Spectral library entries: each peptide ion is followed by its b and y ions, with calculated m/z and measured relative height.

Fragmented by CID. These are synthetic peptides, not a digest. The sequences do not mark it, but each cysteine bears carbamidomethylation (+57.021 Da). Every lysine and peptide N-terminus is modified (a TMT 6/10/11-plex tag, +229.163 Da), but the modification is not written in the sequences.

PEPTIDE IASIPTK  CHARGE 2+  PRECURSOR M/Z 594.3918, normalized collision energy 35
343.254 = 180 [b1+]
376.276 = 100 [y1+]
414.291 = 180 [b2+]
477.323 = 30 [y2+]
501.323 = 350 [b3+]
574.376 = 999 [y3+]
614.407 = 320 [b4+]
687.460 = 90 [y4+]
774.492 = 180 [y5+]
812.508 = 30 [b6+]
845.529 = 330 [y6+]

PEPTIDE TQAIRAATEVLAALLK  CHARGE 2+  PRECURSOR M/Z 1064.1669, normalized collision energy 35
331.218 = 13 [b1+]
376.276 = 402 [y1+]
459.276 = 52 [b2+]
489.360 = 350 [y2+]
521.814 = 13 [b8++]
530.314 = 91 [b3+]
543.360 = 13 [y8++]
586.335 = 130 [b9++]
593.884 = 13 [y9++]
602.444 = 285 [y3+]
629.403 = 26 [y10++]
635.869 = 195 [b10++]
643.398 = 117 [b4+]
664.921 = 13 [y11++]
673.481 = 337 [y4+]
692.411 = 311 [b11++]
727.930 = 623 [b12++]
742.972 = 78 [y12++]
744.518 = 285 [y5+]
763.449 = 999 [b13++]
799.499 = 195 [b5+]
819.991 = 298 [b14++]
835.032 = 117 [y14++]
857.602 = 208 [y6+]
870.536 = 52 [b6+]
876.533 = 78 [b15++]
899.062 = 195 [y15++]
941.573 = 78 [b7+]
956.671 = 272 [y7+]
1042.621 = 739 [b8+]
1085.713 = 78 [y8+]
1171.663 = 285 [b9+]
1186.761 = 104 [y9+]
1257.798 = 117 [y10+]
1270.732 = 130 [b10+]
1328.835 = 182 [y11+]
1383.816 = 208 [b11+]
1454.853 = 221 [b12+]
1484.936 = 65 [y12+]
1525.890 = 285 [b13+]
1598.020 = 13 [y13+]
1638.974 = 298 [b14+]
1669.057 = 13 [y14+]
1752.058 = 311 [b15+]

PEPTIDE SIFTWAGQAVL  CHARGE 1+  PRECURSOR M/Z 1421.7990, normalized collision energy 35
430.266 = 20 [y4+]
577.355 = 70 [b3+]
678.402 = 130 [b4+]
864.482 = 200 [b5+]
935.519 = 320 [b6+]
992.540 = 120 [b7+]
1120.599 = 460 [b8+]
1191.636 = 699 [b9+]
1290.704 = 999 [b10+]

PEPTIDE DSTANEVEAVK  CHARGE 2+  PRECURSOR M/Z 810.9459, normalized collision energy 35
345.197 = 460 [b1+]
376.276 = 989 [y1+]
432.229 = 210 [b2+]
475.344 = 440 [y2+]
533.277 = 310 [b3+]
544.811 = 50 [y8++]
546.381 = 999 [y3+]
604.314 = 310 [b4+]
675.424 = 679 [y4+]
718.357 = 410 [b5+]
774.492 = 599 [y5+]
847.399 = 819 [b6+]
903.535 = 260 [y6+]
946.468 = 569 [b7+]
1017.578 = 390 [y7+]
1075.510 = 909 [b8+]
1088.615 = 290 [y8+]
1146.548 = 609 [b9+]
1189.663 = 200 [y9+]
1245.616 = 779 [b10+]
1276.695 = 519 [y10+]

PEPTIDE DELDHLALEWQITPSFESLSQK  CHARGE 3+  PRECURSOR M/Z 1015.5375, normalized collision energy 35
345.197 = 10 [b1+]
376.276 = 40 [y1+]
420.208 = 70 [b5++]
460.766 = 10 [y6++]
474.240 = 20 [b2+]
476.750 = 80 [b6++]
504.334 = 40 [y2+]
512.269 = 170 [b7++]
568.811 = 70 [b8++]
587.324 = 20 [b3+]
591.366 = 100 [y3+]
626.343 = 80 [y9++]
633.332 = 420 [b9++]
676.867 = 30 [y10++]
702.351 = 110 [b4+]
704.450 = 80 [y4+]
726.372 = 240 [b10++]
733.409 = 10 [y11++]
790.401 = 979 [b11++]
791.482 = 300 [y5+]
839.410 = 80 [b5+]
846.943 = 699 [b12++]
890.478 = 50 [y13++]
897.467 = 480 [b13++]
920.525 = 90 [y6+]
945.994 = 20 [b14++]
952.494 = 110 [b6+]
954.999 = 30 [y14++]
989.510 = 30 [b15++]
1023.531 = 80 [b7+]
1063.044 = 10 [b16++]
1067.593 = 50 [y7+]
1127.565 = 80 [b17++]
1136.615 = 100 [b8+]
1154.625 = 60 [y8+]
1171.081 = 40 [b18++]
1172.131 = 40 [y18++]
1227.623 = 50 [b19++]
1251.678 = 999 [y9+]
1265.657 = 140 [b9+]
1271.139 = 10 [b20++]
1335.168 = 30 [b21++]
1352.726 = 410 [y10+]
1451.737 = 40 [b10+]
1465.810 = 140 [y11+]
1579.795 = 20 [b11+]
1593.869 = 40 [y12+]
1692.879 = 30 [b12+]
1779.948 = 20 [y13+]
1793.927 = 20 [b13+]

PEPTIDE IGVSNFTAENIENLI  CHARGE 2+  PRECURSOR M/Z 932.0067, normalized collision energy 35
499.344 = 666 [b3+]
700.419 = 333 [b5+]
844.441 = 666 [y7+]
847.488 = 666 [b6+]
915.478 = 666 [y8+]
948.535 = 666 [b7+]
1019.572 = 999 [b8+]
1148.615 = 999 [b9+]
1262.658 = 333 [b10+]
1375.742 = 999 [b11+]
1504.785 = 333 [b12+]

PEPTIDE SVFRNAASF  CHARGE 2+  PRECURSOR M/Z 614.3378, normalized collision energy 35
253.118 = 200 [y2+]
317.202 = 220 [b1+]
324.155 = 10 [y3+]
360.224 = 450 [b4++]
395.193 = 80 [y4+]
416.271 = 260 [b2+]
417.245 = 500 [b5++]
452.764 = 350 [b6++]
456.240 = 10 [y8++]
488.282 = 929 [b7++]
509.235 = 70 [y5+]
531.798 = 999 [b8++]
563.339 = 280 [b3+]
665.337 = 80 [y6+]
719.440 = 100 [b4+]
812.405 = 240 [y7+]
833.483 = 30 [b5+]
904.520 = 50 [b6+]
911.473 = 250 [y8+]
975.557 = 190 [b7+]
1062.589 = 50 [b8+]

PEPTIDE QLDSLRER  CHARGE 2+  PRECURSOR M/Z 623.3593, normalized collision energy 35
175.119 = 30 [y1+]
287.177 = 20 [y4++]
304.162 = 40 [y2+]
330.693 = 60 [y5++]
358.229 = 140 [b1+]
444.749 = 10 [y7++]
460.263 = 10 [y3+]
471.313 = 120 [b2+]
471.782 = 50 [b6++]
536.303 = 350 [b7++]
573.347 = 40 [y4+]
586.340 = 999 [b3+]
660.379 = 519 [y5+]
673.372 = 40 [b4+]
775.406 = 60 [y6+]
786.456 = 40 [b5+]
888.490 = 40 [y7+]
942.557 = 60 [b6+]
1071.600 = 390 [b7+]